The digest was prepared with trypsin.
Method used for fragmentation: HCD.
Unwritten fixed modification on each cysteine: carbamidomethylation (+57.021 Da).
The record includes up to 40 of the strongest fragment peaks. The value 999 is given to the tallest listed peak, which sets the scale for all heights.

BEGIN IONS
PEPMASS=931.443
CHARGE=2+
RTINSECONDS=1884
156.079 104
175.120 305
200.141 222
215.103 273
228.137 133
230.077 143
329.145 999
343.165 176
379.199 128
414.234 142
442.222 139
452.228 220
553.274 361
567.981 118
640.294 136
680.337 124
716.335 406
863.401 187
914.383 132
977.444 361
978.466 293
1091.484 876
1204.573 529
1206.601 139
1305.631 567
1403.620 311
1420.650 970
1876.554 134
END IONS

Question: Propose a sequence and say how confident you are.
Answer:
1. VDNIDTLNNFYTNYR (0.99)

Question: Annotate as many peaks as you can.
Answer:
175.12 → y1
215.10 → b2
230.08 → internal-DN
329.15 → b3
414.23 → a4
442.22 → b4
452.23 → y3
553.27 → y4
640.29 → b6-H2O
716.34 → y5
863.40 → y6
977.44 → y7
1091.48 → y8
1204.57 → y9
1305.63 → y10
1403.62 → y11-NH3
1420.65 → y11

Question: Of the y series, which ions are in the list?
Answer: y1, y3, y4, y5, y6, y7, y8, y9, y10 and y11.

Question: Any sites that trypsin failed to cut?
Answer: No.